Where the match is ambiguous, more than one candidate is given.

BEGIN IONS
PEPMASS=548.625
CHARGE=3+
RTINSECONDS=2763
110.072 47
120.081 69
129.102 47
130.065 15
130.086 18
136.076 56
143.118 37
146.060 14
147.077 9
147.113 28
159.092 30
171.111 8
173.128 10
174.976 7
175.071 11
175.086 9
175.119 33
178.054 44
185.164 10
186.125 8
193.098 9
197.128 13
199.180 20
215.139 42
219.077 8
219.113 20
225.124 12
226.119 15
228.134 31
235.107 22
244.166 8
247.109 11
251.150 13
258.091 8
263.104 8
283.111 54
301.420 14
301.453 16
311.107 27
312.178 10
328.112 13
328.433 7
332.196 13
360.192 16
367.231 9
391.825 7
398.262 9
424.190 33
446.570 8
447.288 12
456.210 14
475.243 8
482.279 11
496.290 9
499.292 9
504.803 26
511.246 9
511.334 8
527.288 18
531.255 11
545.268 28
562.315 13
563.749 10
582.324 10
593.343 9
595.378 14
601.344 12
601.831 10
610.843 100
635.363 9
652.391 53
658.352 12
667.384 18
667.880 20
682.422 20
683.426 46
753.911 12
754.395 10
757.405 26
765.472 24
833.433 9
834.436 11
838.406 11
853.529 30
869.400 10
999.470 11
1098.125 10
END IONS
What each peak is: H immonium 110.072; Y immonium 136.076; y1 175.119; b2-CH4SO 247.109; a2 283.111; b2 311.107; int PDD 328.112; b3-CH4SO 360.192; b3 424.190; y7 2+ 447.288; int PDDK 456.210; y3 482.279; y8-NH3 2+ 496.290; y8 2+ 504.803; precursor-CH4SO 3+ 527.288; y9 2+ 562.315; y10-H2O 2+ 601.831; y10 2+ 610.843; y5-NH3 635.363; y5 652.391; y11 2+ 667.384; y11 2+ isotope 667.880; y6 765.472
Candidate: M(+15.99)YLPDDKLGLH(+57.02)LR
Match probability: 75%
Competing matches: something unlisted (25%)

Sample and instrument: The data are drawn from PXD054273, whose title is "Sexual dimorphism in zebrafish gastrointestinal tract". Taxonomy: Danio rerio. Digestion: trypsin. The spectra come from Q Exactive HF, and fragmentation was by HCD.